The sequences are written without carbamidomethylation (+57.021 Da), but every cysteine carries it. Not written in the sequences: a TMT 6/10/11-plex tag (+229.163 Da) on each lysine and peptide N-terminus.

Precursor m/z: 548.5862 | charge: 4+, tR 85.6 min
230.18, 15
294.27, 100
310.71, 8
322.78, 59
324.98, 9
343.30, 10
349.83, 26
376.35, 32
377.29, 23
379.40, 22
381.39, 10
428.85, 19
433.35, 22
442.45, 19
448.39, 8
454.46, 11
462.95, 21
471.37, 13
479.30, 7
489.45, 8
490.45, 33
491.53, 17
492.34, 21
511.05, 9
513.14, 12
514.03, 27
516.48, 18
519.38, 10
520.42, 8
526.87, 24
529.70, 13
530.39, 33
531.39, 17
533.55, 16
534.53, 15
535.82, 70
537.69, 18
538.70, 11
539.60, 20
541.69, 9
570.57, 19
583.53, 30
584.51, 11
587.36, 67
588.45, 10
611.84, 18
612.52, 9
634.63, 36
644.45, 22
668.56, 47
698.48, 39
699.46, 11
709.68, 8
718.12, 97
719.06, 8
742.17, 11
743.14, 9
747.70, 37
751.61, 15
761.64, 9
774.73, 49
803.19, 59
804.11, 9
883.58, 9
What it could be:
#1 IQINPEQIGLVIGPGGK: 0.99
Mods: only the fixed ones; Elemental formula: C94[13C]8H173N23[15N]2O27; Precursor error: +0.7 ppm; Intensity explained: 59%; Precursor neutral mass: 2190.316 Da; Order taken from the database: I3-N4, P5-E6
Ion assignments: 294.27: y4++; 718.12: b11++; 587.36: y4+; 322.78: y5++; 803.19: b13++; 774.73: b12++; 668.56: b10++; 698.48: b4+; 747.70: y13++; 634.63: y11++; 490.45: y3+; 376.35: y1+; 583.53: b8++; 514.03: y9++; 433.35: y2+; 644.45: y5+; 379.40: y6++; 428.85: y7++; 570.57: y10++; 611.84: b9++; 471.37: b2+; 699.46: b4+ 13C; 588.45: y4+ 13C; 343.30: b1+

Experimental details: Source organism: Synechococcus elongatus PCC 7942 = FACHB-805. The study asks how the circadian clock controls glycogen metabolism in the cyanobacterium Synechococcus elongatus PCC 7942, focusing on rhythmic condensation of glycogen synthase GlgA. Cells collected at dawn and dusk were separated into insoluble pellet and soluble supernatant fractions, and their proteomes were compared by TMT-labelled quantitative proteomics. Experimental condition: strain: PCC 7942; time: dusk; extract: insoluble pellet fraction. The proteins had been digested by trypsin. Instrument and fragmentation method: Orbitrap Fusion Lumos, CID. The fragment scans are low resolution (about ±0.5 m/z).